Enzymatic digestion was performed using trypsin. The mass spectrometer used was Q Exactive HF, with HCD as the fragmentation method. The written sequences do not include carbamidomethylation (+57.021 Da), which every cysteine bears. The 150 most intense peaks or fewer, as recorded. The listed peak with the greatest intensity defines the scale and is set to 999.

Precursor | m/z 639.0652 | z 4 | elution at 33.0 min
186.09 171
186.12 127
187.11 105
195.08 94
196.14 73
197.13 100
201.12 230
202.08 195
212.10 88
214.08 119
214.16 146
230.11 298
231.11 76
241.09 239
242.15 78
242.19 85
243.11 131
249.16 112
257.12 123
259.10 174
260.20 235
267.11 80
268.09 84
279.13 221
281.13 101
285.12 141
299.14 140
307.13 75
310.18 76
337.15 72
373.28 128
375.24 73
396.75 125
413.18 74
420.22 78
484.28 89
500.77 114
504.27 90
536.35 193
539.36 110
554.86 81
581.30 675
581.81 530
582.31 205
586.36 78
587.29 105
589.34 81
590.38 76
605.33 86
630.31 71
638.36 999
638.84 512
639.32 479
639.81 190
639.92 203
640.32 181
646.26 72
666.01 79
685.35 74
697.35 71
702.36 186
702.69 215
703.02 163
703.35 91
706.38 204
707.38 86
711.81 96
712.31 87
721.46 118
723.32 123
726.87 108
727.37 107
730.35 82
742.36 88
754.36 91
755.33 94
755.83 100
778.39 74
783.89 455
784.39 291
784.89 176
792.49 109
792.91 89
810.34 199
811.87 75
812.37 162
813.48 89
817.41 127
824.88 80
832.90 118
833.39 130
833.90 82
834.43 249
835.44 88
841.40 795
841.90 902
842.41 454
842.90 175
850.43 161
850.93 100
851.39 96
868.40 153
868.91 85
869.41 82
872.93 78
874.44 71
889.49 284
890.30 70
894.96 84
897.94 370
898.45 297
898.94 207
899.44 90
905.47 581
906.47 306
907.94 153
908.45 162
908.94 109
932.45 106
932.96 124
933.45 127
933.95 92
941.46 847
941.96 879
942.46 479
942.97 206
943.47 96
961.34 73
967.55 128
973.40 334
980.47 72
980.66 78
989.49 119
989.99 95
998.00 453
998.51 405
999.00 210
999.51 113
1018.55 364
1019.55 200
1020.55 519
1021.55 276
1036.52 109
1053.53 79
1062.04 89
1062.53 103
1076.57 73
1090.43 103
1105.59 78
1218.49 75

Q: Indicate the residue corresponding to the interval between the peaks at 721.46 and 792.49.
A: Gap 71.03: alanine (A), residue mass 71.04.

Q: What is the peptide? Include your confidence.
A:
  GANSTQLSIDNCDRNDAGKYILK (0.99)

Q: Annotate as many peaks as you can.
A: y2 = 260.20, y3 = 373.28, y4 = 536.35, y6 = 721.46, y7 = 792.49, y7++ = 396.75, y10++ = 589.34, y12++ = 726.87, y13++ = 783.89, y14++ = 841.40, y15++ = 897.94, y16++ = 941.46, y17++ = 998.00, y18++ = 1062.04, b3 = 243.11, y2-H2O = 242.19, y14-NH3++ = 832.90, y16-H2O++ = 932.45, y17-NH3++ = 989.49, b5-H2O = 413.18, int(AGKY) = 420.22, y12++ isotope = 727.37, y13++ isotope = 784.39, y14-NH3++ isotope = 833.39, y14-NH3++ 2nd isotope = 833.90, y14++ isotope = 841.90, y14++ 2nd isotope = 842.41, y15++ isotope = 898.45, y15++ 2nd isotope = 898.94, y15++ 3rd isotope = 899.44, y16-H2O++ isotope = 932.96, y16-H2O++ 2nd isotope = 933.45, y16-H2O++ 3rd isotope = 933.95, y16++ isotope = 941.96, y16++ 2nd isotope = 942.46, y16++ 3rd isotope = 942.97, y17-NH3++ isotope = 989.99, y17++ isotope = 998.51, y17++ 2nd isotope = 999.00

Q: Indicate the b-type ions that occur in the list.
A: b3.

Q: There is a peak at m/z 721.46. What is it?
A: The ion y6 accounts for m/z 721.46: the last 6 residues (GKYILK), charge 1+.

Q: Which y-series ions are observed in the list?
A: y2, y3, y4, y6, y7, y10, y12, y13, y14, y15, y16, y17 and y18.